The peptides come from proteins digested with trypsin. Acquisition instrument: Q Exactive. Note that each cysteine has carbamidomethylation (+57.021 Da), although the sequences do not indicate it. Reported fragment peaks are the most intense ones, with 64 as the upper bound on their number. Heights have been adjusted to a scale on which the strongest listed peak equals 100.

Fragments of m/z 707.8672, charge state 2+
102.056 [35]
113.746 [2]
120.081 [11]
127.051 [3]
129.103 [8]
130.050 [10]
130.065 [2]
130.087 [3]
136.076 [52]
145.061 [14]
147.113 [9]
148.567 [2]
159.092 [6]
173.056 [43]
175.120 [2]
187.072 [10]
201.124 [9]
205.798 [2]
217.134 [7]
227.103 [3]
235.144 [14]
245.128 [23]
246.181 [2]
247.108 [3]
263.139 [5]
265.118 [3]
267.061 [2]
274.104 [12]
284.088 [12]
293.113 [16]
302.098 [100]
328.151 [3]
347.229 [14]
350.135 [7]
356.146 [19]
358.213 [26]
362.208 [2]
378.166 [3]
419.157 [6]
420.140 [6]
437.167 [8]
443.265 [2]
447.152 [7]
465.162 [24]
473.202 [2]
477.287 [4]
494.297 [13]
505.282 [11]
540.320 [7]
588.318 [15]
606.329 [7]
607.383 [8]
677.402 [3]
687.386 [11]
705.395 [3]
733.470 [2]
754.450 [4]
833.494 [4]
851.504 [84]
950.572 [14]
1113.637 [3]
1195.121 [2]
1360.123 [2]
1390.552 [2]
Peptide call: DGEYVPFLFTVK, 99%
Chemical formula: C69H99N13O19
Theoretical neutral mass: 1413.7180 Da
Precursor mass error: +1.3 ppm
Explained intensity: 83%
Bonds covered: 10 of 11
Precursor neutral mass: 1413.720 Da
Cleavage: one end was not made by the enzyme
Order not fixed by the main ion series: D1-G2
Annotation: y1 147.113 | y2 246.181 | y3 347.229 | y4 494.297 | y5 607.383 | y6 754.450 | y7 851.504 | y8 950.572 | y9 1113.637 | b2 173.056 | b3 302.098 | b4 465.162 | y1-H2O 129.103 | y1-NH3 130.087 | y7-H2O 833.494 | b3-H2O 284.088 | b4-H2O 447.152 | a2 145.061 | a3 274.104 | a4 437.167 | int(GE) 187.072 | int(TV) 201.124 | int(PF-CO) 217.134 | int(YV-CO) 235.144 | int(PF) 245.128 | int(YV) 263.139 | int(EY-CO) 265.118 | int(EY) 293.113 | int(GEY) 350.135 | int(PFL) 358.213 | int(LFT) 362.208 | int(PFLF) 505.282 | int(PFLFT) 606.329 | int(PFLFTV) 705.395 | imm(E) 102.056 | imm(F) 120.081 | imm(Y) 136.076